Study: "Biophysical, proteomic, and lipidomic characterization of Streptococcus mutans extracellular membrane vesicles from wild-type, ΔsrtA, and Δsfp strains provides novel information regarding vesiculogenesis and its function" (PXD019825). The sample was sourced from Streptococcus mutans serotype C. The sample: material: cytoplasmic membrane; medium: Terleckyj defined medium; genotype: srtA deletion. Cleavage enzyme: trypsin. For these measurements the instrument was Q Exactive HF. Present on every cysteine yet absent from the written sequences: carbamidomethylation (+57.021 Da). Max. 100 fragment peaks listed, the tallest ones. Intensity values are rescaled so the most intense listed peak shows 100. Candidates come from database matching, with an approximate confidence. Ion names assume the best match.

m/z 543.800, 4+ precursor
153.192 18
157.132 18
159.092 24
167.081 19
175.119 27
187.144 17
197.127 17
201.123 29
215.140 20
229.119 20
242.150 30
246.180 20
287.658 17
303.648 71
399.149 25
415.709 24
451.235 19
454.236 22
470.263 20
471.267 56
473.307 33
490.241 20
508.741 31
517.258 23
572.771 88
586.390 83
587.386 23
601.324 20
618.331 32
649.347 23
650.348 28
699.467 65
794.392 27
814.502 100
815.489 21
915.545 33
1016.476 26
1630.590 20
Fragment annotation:
246.18: y2
473.31: y4
586.39: y5
699.47: y6
814.50: y7
915.55: y8
471.27: b4
618.33: b5
415.71: b7 2+
451.24: b8 2+
1016.48: b9
508.74: b9 2+
572.77: b10 2+
454.24: b4-NH3
187.14: internal-LT-CO
197.13: internal-LT-H2O
201.12: internal-DL-CO
215.14: internal-LT
229.12: internal-DL
242.15: internal-QL
399.15: internal-PN[+0.9840]AD
470.26: internal-DLLQ
490.24: internal-RADF
Hits:
  KRADFPN[+0.9840]ADQLTDLLQVVK 95%
Modifications: deamidation on N7 | Elemental formula: C96H158N26O31 | Calculated monoisotopic mass: 2171.1586 Da | Cleavages seen: 12 of 18 | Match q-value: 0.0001 | Order taken from the database: K1-D4, P6-N7, Q16-V17, V18-K19